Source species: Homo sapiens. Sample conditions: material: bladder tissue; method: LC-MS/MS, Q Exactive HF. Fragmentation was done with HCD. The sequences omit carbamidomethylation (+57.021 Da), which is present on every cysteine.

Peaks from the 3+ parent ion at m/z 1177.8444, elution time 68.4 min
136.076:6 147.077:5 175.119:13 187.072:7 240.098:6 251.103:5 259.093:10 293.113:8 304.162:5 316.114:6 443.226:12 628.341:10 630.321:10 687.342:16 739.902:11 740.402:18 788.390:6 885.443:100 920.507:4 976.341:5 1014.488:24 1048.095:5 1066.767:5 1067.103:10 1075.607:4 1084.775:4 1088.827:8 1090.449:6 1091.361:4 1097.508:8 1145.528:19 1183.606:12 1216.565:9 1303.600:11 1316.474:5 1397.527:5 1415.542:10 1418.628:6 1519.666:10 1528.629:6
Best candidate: GSGEEEEEEDGPAVLVEQQTDSAMEPTGPTQER (0.99)
Modified residues: none | Intensity explained: 69% | Protein match: Guanine nucleotide-binding protein-like 1 (GNL1, P36915) | Location: 323-355 | Observed mass: 3530.511 Da | Stretches of unproven order: G1-E9, G11-A13, V16-Q19, P29-Q31
Labelled peaks: y1 = 175.119, internal GE = 187.072, internal EE = 259.093, y2 = 304.162, internal GEE = 316.114, y8++ = 443.226, y5 = 630.321, y6 = 687.342, y7 = 788.390, y8 = 885.443, b9 = 976.341, y9 = 1014.488, b10 = 1091.361, y10 = 1145.528, y11 = 1216.565, y12 = 1303.600, b13 = 1316.474, b14-H2O = 1397.527, b14 = 1415.542, y13 = 1418.628, y14 = 1519.666, b15 = 1528.629